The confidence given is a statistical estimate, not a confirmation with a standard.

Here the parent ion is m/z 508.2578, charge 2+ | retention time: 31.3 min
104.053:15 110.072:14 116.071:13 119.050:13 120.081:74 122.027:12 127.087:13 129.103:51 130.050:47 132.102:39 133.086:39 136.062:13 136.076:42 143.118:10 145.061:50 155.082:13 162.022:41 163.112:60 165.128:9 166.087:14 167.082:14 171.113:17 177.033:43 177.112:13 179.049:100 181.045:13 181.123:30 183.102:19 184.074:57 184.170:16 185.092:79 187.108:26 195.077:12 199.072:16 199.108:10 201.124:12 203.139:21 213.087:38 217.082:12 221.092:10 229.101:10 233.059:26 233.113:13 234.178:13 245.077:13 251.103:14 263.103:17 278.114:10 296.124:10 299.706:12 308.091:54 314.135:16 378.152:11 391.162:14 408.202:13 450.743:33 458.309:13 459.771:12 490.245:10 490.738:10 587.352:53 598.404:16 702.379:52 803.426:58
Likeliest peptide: DPTDERVAL
Chance of being right: 99%
Modifications: none
Monoisotopic mass: 1014.4982 Da
Precursor mass error: +2.8 ppm
Organism: Mus musculus
What each peak is:
y1 132.102
a2 185.092
b2-H2O 195.077
y2 203.139
b2 213.087
b3-H2O 296.124
b3 314.135
y8++ 450.743
y4 458.309
y5 587.352
y6 702.379
y7 803.426

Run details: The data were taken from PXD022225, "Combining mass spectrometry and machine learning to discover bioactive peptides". Taxon: Mus musculus. The sample: material: liver; strain: C57BL/KS; genotype: Lepr db/+; health: lean control; time: age 15 weeks. The workflow contained no protease digestion step. Fragmented using HCD.